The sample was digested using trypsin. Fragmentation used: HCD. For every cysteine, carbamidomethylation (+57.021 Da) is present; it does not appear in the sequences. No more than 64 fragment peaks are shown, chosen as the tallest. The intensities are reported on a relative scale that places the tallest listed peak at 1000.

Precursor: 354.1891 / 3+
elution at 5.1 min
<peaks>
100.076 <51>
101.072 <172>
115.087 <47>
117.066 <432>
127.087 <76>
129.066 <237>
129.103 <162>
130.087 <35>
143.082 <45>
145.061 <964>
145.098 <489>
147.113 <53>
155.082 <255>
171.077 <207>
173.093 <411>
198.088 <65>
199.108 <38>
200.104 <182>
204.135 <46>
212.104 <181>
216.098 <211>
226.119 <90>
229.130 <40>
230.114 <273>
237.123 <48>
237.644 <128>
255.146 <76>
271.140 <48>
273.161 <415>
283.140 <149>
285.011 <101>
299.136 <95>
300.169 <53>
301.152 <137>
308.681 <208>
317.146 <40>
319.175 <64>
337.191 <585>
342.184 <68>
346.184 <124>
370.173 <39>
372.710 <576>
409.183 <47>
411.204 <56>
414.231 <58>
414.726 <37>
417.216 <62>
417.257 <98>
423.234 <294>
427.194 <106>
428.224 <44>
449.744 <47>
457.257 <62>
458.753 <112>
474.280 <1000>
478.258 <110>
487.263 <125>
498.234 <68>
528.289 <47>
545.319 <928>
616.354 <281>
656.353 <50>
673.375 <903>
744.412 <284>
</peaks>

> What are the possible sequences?
SGATAGAAGGRGK
Assignment confidence: 99%

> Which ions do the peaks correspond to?
101.072 is int GA-CO, 115.087 is int AA-CO, 117.066 is a2, 129.066 is int GA, 129.103 is y1-H2O, 130.087 is y1-NH3, 143.082 is int AA, 145.061 is b2, 145.098 is int AT-CO, 147.113 is y1, 155.082 is int AT-H2O, 173.093 is int AT, 198.088 is b3-H2O, 200.104 is int AGA, 204.135 is y2, 212.104 is int GAT-H2O, 216.098 is b3, 229.130 is y5-NH3++, 230.114 is int GAT, 237.644 is y5++, 271.140 is int AGAA, 273.161 is y6++, 299.136 is b4-H2O, 300.169 is y7-NH3++, 301.152 is int GATA, 308.681 is y7++, 317.146 is b4, 337.191 is y8++, 370.173 is b5-H2O, 372.710 is y9++, 414.231 is y10-H2O++, 417.257 is y4, 423.234 is y10++, 427.194 is b6-H2O, 449.744 is y11-H2O++, 457.257 is y5-NH3, 458.753 is y11++, 474.280 is y5, 478.258 is y12-H2O++, 487.263 is y12++, 498.234 is b7-H2O, 528.289 is y6-NH3, 545.319 is y6, 616.354 is y7, 656.353 is y8-NH3, 673.375 is y8, 744.412 is y9

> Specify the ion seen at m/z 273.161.
m/z 273.161 is labelled y6++, which refers to the last 6 residues (AGGRGK), charge 2+.

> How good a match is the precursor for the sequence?
The calculated m/z comes out at 354.1880, for an error of +3.2 ppm.

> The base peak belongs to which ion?
The ion y5 gives the peak at m/z 474.280; it corresponds to the last 5 residues (GGRGK), charge 1+.